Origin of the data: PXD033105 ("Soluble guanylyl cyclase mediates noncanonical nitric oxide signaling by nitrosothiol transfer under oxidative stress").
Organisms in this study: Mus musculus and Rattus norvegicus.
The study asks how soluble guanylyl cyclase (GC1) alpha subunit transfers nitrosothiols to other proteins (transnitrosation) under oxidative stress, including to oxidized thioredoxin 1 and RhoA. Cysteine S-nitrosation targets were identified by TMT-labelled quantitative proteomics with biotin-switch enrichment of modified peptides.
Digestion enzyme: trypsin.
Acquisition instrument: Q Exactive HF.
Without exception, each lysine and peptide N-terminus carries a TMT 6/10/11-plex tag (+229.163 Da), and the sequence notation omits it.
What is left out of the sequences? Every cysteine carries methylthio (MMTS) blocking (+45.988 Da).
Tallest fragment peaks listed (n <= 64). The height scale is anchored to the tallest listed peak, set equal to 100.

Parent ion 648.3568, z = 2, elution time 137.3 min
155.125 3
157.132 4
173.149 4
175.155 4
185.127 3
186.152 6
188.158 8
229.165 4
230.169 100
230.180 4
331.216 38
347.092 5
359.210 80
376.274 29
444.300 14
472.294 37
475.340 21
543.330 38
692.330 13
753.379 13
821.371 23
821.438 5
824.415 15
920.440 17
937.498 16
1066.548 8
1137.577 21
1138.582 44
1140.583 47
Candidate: ELACEVK (prob. 99%)
Chemical formula: C50[13C]8H100N10[15N]2O16S2
Calculated mass: 1294.7031 Da
Precursor error: -3.1 ppm
Explained intensity: 74%
Backbone bonds with an ion: 6 of 6
Measured neutral mass: 1294.699 Da
Order not shown by the fragments: none
What each peak is:
155.125 3 n/a
157.132 4 internal-LA-CO
173.149 4 n/a
175.155 4 n/a
185.127 3 internal-LA
186.152 6 n/a
188.158 8 n/a
229.165 4 n/a
230.169 100 cleaved tag
230.180 4 n/a
331.216 38 a1
347.092 5 n/a
359.210 80 b1
376.274 29 y1
444.300 14 a2
472.294 37 b2
475.340 21 y2
543.330 38 b3
692.330 13 b4
753.379 13 y4
821.371 23 b5
821.438 5 n/a
824.415 15 y5
920.440 17 b6
937.498 16 y6
1066.548 8 n/a
1137.577 21 n/a
1138.582 44 n/a
1140.583 47 n/a